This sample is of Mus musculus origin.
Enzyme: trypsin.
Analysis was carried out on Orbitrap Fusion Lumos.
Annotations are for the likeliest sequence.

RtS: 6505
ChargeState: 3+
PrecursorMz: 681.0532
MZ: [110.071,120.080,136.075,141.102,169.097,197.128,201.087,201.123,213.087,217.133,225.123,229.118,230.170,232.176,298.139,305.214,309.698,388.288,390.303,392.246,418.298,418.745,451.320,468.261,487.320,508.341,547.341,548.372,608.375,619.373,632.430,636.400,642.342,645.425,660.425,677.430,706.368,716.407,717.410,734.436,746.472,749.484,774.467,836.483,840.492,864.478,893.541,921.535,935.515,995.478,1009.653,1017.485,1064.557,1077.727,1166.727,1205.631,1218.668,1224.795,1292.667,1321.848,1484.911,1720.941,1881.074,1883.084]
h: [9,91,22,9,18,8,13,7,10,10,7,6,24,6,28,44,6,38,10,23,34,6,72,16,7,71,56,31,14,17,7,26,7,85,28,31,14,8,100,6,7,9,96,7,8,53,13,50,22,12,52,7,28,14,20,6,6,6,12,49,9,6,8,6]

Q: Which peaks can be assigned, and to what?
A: 451.320: y1+ | 508.341: y2+ | 636.400: y3+ | 749.484: y4+ | 392.246: b1+ | 717.410: b4+ | 864.478: b5+ | 935.515: b6+ | 1064.557: b7+ | 1292.667: b9+ | 619.373: y3-NH3+ | 487.320: b2-H2O+ | 836.483: a5+ | 120.080: Imm-F | 305.214: cleaved tag

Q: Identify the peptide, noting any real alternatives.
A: (+304.21)-SLPDFAELDLQGK(+304.21)
Match probability: 99%

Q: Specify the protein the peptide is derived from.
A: MHC class II regulatory factor RFX1 (Rfx1, P48377), residues 566 to 578.

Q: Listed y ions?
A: y1, y2, y3 and y4.

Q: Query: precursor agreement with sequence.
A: Against the calculated m/z of 681.0536, the error is -0.5 ppm.

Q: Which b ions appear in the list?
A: b1, b4, b5, b6, b7 and b9.